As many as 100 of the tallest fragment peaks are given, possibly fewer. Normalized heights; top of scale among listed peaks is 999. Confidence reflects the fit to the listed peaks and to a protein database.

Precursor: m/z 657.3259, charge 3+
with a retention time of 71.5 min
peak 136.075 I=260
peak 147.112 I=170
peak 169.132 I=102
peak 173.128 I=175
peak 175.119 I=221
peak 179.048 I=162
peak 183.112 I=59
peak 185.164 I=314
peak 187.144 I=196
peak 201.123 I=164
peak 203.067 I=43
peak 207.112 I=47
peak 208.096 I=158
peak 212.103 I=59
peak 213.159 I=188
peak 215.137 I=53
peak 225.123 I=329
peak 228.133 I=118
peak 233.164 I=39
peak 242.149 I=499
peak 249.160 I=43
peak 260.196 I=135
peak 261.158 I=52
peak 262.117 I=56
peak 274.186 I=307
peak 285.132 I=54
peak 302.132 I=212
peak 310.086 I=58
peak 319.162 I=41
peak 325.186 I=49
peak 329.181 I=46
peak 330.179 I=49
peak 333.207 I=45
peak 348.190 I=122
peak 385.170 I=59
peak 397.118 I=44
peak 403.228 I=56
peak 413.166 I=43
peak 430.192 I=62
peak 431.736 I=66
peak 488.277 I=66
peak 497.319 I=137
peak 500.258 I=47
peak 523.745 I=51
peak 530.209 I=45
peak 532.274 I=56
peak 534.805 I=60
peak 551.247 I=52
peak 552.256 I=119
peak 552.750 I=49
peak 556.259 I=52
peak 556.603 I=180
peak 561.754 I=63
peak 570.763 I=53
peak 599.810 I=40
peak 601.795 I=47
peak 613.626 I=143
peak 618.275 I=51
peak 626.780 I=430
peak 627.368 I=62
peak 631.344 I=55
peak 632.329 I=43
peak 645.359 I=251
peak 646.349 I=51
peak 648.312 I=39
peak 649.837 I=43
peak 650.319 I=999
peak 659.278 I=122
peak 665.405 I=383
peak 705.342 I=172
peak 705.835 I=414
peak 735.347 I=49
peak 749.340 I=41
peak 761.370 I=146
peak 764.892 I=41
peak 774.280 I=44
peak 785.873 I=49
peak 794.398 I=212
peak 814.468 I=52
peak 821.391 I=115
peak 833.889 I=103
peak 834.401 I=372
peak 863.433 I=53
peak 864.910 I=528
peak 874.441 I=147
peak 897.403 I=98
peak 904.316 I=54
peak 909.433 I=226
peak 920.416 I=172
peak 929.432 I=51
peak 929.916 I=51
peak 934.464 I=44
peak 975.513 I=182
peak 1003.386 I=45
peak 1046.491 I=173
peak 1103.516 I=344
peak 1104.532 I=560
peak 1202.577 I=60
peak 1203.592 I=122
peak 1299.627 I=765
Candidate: LQSDVQPVGHDYVEEVR (prob. 99%)
Modified residues: none
Chemical formula: C85H132N24O30
Theoretical neutral mass: 1968.9541 Da
Mass error: +0.9 ppm
Matched intensity: 47%
Protein match: Zinc finger RNA-binding protein (ZFR, Q96KR1)
Residues: 557-573
Organism: Homo sapiens
Interpreted peaks: 136.08 -> imm(Y), 175.12 -> y1, 203.07 -> int(SD), 225.12 -> b2-NH3, 228.13 -> int(VQ), 242.15 -> b2, 274.19 -> y2, 302.13 -> int(SDV), 325.19 -> int(VQP), 329.18 -> b3, 403.23 -> y3, 430.19 -> int(QSDV), 523.75 -> y8++, 532.27 -> y4, 552.26 -> y9++, 601.80 -> y10++, 631.34 -> y5, 650.32 -> y11++, 705.34 -> y12-H2O++, 705.84 -> y12-NH3++, 794.40 -> y6, 821.39 -> y14++, 864.91 -> y15++, 909.43 -> y7, 920.42 -> y16-NH3++, 1046.49 -> y8, 1103.52 -> y9, 1202.58 -> y10, 1299.63 -> y11

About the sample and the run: The sample was taken from Homo sapiens. Recorded for this sample: strain: K562; treatment: none (nuclear proteome); extract: nuclear extract, FASP digest; method: label-free, SAX fractionation; fraction: SAX pH 6. Frag. method: HCD.